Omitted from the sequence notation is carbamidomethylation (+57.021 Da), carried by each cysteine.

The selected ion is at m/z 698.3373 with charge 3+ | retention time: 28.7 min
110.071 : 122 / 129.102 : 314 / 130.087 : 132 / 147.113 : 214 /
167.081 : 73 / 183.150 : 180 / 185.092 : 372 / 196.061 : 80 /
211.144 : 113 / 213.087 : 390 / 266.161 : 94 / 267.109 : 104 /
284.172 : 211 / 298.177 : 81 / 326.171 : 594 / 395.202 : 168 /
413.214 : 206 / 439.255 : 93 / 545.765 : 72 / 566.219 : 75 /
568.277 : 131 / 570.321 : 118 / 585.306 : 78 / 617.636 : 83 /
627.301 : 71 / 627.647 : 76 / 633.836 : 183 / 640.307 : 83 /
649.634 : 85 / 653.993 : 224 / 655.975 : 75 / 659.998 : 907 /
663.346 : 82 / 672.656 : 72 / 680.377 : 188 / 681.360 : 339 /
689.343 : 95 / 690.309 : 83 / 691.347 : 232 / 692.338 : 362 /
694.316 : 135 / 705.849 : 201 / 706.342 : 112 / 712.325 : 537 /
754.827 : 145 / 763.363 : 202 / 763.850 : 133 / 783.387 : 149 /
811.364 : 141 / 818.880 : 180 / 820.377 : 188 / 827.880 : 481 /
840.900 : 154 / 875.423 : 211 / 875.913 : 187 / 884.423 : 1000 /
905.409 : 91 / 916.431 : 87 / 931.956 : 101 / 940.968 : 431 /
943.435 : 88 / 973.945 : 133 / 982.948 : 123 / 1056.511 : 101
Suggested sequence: DPIIEDRHGGYKPSDEHK
Chance of being right: 99%
PTMs: none
Explained intensity: 74%
Cleavages seen: 13 of 17
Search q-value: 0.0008
Observed mass: 2091.990 Da
Peptide ends: one end was not made by the enzyme
Stretches of unproven order: R7-G10, P13-S14
Fragment annotation: 110.071: Imm-H | 129.102: y1-H2O | 130.087: y1-NH3 | 147.113: y1 | 183.150: internal PI-CO | 185.092: a2 | 211.144: internal PI | 213.087: b2 | 266.161: y2-H2O | 267.109: internal EH | 284.172: y2 | 298.177: a3 | 326.171: b3 | 395.202: y3-H2O | 413.214: y3 | 439.255: b4 | 545.765: b10++ | 566.219: internal PSDEH | 627.301: b11++ | 627.647: y16+++ | 659.998: y17+++ | 691.347: b12++ | 692.338: parent-H2O+++ | 694.316: y6-H2O | 705.849: y12++ | 712.325: y6 | 763.363: y13++ | 783.387: b14++ | 818.880: y14-H2O++ | 827.880: y14++ | 840.900: b15++ | 875.423: y15-H2O++ | 875.913: y15-NH3++ | 884.423: y15++ | 931.956: y16-H2O++ | 940.968: y16++ | 973.945: b17++

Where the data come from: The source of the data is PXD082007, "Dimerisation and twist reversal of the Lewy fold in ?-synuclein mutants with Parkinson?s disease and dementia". Sample species: Homo sapiens. Sample details: material: brain; extract: sarkosyl-insoluble fraction; method: label-free LC-MS/MS, Q Exactive Plus. The digestion used trypsin. The technique used to fragment the peptides was HCD.